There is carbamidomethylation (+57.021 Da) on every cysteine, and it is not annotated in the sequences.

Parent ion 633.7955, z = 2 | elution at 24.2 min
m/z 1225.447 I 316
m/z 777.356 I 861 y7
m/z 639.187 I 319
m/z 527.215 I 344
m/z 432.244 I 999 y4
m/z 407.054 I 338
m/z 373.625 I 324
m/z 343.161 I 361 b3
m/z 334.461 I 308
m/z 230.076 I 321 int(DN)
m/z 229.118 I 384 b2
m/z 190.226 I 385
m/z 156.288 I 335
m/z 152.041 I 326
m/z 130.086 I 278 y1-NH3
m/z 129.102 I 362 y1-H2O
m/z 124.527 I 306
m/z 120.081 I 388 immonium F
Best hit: IDNFSEEPSTK - very likely, 90%
Modifications: none
Chemical formula: C54H83N13O22
Calculated monoisotopic mass: 1265.5776 Da
Error: -0.9 ppm
Share of listed intensity explained: 54%
Organism: Aspergillus brasiliensis
Neutral mass: 1265.576 Da
Order taken from the database: I1-D2, S5-E7, P8-K11

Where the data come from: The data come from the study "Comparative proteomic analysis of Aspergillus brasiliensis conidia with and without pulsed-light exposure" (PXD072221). Source species: Aspergillus brasiliensis CBS 101740. Recorded for this sample: strain: CBS 101740; material: conidia; treatment: pulsed light; dose: 1.24 J/cm2. Digested with trypsin. Which instrument? Q Exactive HF.